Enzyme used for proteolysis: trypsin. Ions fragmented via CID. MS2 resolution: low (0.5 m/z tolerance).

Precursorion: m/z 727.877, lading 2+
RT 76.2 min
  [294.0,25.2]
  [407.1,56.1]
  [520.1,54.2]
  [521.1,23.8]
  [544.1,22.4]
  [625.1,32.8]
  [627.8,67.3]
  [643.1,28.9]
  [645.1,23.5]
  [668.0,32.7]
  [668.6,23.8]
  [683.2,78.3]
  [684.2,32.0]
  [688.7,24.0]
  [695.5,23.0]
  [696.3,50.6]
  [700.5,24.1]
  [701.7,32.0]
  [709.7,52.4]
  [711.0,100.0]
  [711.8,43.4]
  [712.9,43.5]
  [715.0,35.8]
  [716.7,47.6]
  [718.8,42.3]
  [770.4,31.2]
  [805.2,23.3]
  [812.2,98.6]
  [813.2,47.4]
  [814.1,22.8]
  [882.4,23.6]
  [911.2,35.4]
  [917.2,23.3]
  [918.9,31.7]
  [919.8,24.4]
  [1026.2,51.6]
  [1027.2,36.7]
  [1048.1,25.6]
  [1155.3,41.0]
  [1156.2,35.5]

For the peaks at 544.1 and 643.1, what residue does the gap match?
The spacing of 99.0 matches valine (V), whose residue mass is 99.1.

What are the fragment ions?
ion	m/z
y(2)	294.0
y(3)	407.1
y(4)	520.1
y(5)	683.2
y(6)	812.2
y(7)	911.2
y(8)	1026.2
y(9)	1155.3
y(10)^2	627.8
b(5)	544.1
b(6)	643.1
b(9)	1048.1
b(8)-H2O	917.2
prec-H2O^2	718.8
y(4)+i	521.1
y(5)+i	684.2
y(6)+i	813.2
y(8)+i	1027.2
y(9)+i	1156.2

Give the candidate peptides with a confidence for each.
#1 LSVEDVEYLLM(+15.99)K | 0.99

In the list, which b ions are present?
b5, b6 and b9.

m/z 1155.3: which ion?
Identity of m/z 1155.3: y(9) - the last 9 residues (EDVEYLLMK), charge 1+.

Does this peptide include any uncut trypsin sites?
Zero missed sites.